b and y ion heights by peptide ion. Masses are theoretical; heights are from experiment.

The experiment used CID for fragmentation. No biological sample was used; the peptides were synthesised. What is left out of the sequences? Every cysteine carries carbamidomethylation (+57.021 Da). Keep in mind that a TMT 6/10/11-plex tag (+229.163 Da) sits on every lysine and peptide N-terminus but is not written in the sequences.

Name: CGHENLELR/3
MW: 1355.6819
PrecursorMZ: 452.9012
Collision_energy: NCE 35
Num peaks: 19
175.119 10 y1+
288.203 81 y2+
292.644 62 b3++
322.690 1 y5++
357.166 64 b4++
387.211 1 y6++
390.201 10 b1+
414.187 60 b5++
417.246 25 y3+
470.729 33 b6++
484.251 1 y8++
530.330 25 y4+
535.250 100 b7++
584.281 37 b3+
591.792 6 b8++
644.373 52 y5+
713.324 7 b4+
773.415 31 y6+
827.367 1 b5+

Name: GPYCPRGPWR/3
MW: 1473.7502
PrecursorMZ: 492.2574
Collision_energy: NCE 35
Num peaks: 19
175.119 30 y1+
229.629 5 y3++
258.140 2 y4++
287.192 17 b1+
336.190 2 y5++
361.198 9 y2+
384.244 20 b2+
458.251 14 y3+
464.732 16 y7++
480.750 51 b6++
509.261 23 b7++
515.273 53 y4+
546.264 10 y8++
547.308 69 b3+
557.787 12 b8++
594.790 17 y9++
650.827 100 b9++
707.338 31 b4+
768.426 2 y6+

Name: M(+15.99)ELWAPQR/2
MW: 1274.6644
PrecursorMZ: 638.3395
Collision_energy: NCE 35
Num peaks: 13
303.178 3 y2+
377.206 14 b1+
400.230 35 y3+
471.267 37 y4+
506.248 34 b2+
619.332 23 b3+
657.347 34 y5+
770.431 69 y6+
805.412 33 b4+
876.449 100 b5+
899.473 31 y7+
973.501 2 b6+
1101.560 27 b7+

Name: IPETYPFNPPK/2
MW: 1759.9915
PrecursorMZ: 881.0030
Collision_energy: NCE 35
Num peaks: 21
343.254 45 b1+
376.276 37 y1+
464.776 3 y6++
473.328 17 y2+
546.308 1 y7++
569.350 19 b3+
570.381 100 y3+
670.397 11 b4+
684.424 14 y4+
709.880 34 y10++
831.493 7 y5+
833.461 47 b5+
928.545 64 y6+
930.513 3 b6+
1077.582 9 b7+
1091.609 8 y7+
1191.625 71 b8+
1192.656 52 y8+
1288.677 3 b9+
1321.699 2 y9+
1418.752 99 y10+

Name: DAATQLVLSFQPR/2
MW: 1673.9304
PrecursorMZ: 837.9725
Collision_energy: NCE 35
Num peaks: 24
272.172 12 y2+
345.197 65 b1+
400.230 8 y3+
416.234 46 b2+
487.271 53 b3+
544.317 10 y9++
547.299 19 y4+
588.319 32 b4+
630.359 1 y11++
634.331 68 y5+
716.378 94 b5+
747.415 78 y6+
846.483 54 y7+
928.530 100 b7+
959.567 58 y8+
1041.614 59 b8+
1087.626 49 y9+
1128.646 20 b9+
1188.674 69 y10+
1259.711 48 y11+
1275.715 3 b10+
1330.748 69 y12+
1403.773 29 b11+
1500.826 8 b12+

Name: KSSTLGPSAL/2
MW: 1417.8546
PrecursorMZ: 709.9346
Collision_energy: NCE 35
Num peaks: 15
387.224 9 y4+
444.245 8 y5+
488.316 35 b5++
516.826 34 b6++
557.329 3 y6+
565.353 7 b7++
587.428 11 b1+
608.869 75 b8++
644.387 100 b9++
658.377 1 y7+
674.460 3 b2+
761.492 4 b3+
862.540 16 b4+
975.624 31 b5+
1032.645 32 b6+

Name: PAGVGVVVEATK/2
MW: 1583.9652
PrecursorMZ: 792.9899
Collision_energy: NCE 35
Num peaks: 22
327.223 1 b1+
376.276 32 y1+
398.260 27 b2+
455.282 51 b3+
477.323 36 y2+
548.361 74 y3+
554.350 70 b4+
611.371 39 b5+
677.403 46 y4+
710.440 76 b6+
776.472 54 y5+
809.508 44 b7+
875.540 76 y6+
908.577 38 b8+
974.608 23 y7+
1031.630 100 y8+
1037.619 64 b9+
1108.656 26 b10+
1130.698 19 y9+
1187.720 39 y10+
1209.704 20 b11+
1258.757 10 y11+

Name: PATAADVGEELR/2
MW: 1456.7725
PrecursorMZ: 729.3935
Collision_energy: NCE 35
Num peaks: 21
288.203 8 y2+
398.260 9 b2+
417.246 8 y3+
480.243 4 y9++
499.308 10 b3+
546.288 2 y4+
570.345 9 b4+
603.310 6 y5+
641.382 11 b5+
702.378 100 y6+
756.409 87 b6+
817.405 6 y7+
855.477 12 b7+
888.442 9 y8+
912.499 5 b8+
959.479 11 y9+
1041.541 11 b9+
1060.527 11 y10+
1131.564 5 y11+
1170.584 17 b10+
1283.668 10 b11+

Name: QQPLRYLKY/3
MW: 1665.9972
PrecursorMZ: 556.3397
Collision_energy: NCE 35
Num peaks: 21
182.081 1 y1+
270.173 2 y2++
358.229 22 b1+
408.247 1 y4++
426.766 48 b5++
486.287 100 b2+
508.298 8 b6++
539.339 49 y2+
542.839 7 y6++
564.840 5 b7++
583.340 4 b3+
591.366 30 y7++
652.423 31 y3+
655.395 32 y8++
696.424 15 b4+
743.469 3 b8++
815.486 47 y4+
852.525 1 b5+
971.588 1 y5+
1128.673 3 b7+
1181.724 2 y7+

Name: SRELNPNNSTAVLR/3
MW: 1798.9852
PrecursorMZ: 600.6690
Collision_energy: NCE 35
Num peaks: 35
175.119 6 y1+
229.658 1 y4++
237.155 4 b2++
288.203 11 y2+
301.677 10 b3++
317.202 2 b1+
358.219 6 b4++
387.271 5 y3+
415.240 35 b5++
458.309 11 y4+
463.766 9 b6++
473.303 1 b2+
486.267 21 y9++
520.788 20 b7++
543.289 3 y10++
559.356 21 y5+
577.809 35 b8++
621.325 10 b9++
646.388 23 y6+
664.352 2 y12++
671.849 28 b10++
707.368 56 b11++
715.430 4 b4+
742.402 6 y13++
756.902 100 b12++
760.431 29 y7+
813.444 55 b13++
829.473 21 b5+
874.474 11 y8+
971.527 26 y9+
1040.569 1 b7+
1085.570 3 y10+
1198.654 3 y11+
1413.728 1 b11+
1512.797 1 b12+